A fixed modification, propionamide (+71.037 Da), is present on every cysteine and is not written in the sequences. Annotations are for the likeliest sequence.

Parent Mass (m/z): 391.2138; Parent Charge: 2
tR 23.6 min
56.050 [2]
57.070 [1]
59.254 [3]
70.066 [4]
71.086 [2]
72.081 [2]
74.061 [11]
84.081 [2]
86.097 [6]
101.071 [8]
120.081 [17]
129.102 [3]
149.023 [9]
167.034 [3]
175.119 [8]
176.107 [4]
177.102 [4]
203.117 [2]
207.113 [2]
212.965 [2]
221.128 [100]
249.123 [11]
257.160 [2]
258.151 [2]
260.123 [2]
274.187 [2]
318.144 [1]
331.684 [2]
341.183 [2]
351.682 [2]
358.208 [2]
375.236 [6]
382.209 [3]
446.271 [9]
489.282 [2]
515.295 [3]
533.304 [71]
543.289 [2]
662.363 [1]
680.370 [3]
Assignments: 175.119 [y(1)] | 274.187 [y(2)] | 375.236 [y(3)] | 446.271 [y(4)] | 533.304 [y(5)] | 680.370 [y(6)] | 249.123 [b(2)] | 257.160 [y(2)-NH3] | 358.208 [y(3)-NH3] | 515.295 [y(5)-H2O] | 258.151 [y(5)-H2O²⁺] | 662.363 [y(6)-H2O] | 331.684 [y(6)-H2O²⁺] | 318.144 [b(3)-H2O] | 74.061 [a(1)] | 221.128 [a(2)] | 382.209 [parent-H2O²⁺] | 260.123 [internal-SAT] | 72.081 [V immonium] | 120.081 [F immonium]
Top candidate: TFSATVR
Confidence: high
Also possible: none found
PTMs: none; Precursor mass error: +0.1 ppm; Intensity explained: 80%; Cleavages seen: 6 of 6; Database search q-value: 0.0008; Protein: Calcium regulated heat stable protein 1 (CARHSP1, A0AAA9TBX6); Location: 67-73; Organism: Bos taurus

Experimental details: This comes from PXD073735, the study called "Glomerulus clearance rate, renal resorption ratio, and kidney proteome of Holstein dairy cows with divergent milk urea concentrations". Sample organism: Bos taurus. The sample: strain: German Holstein; material: kidney cortex and medulla; medium: total mixed ration, 15% crude protein. The protein sample was treated with trypsin for digestion. The experiment used Q Exactive HF as its mass spectrometer.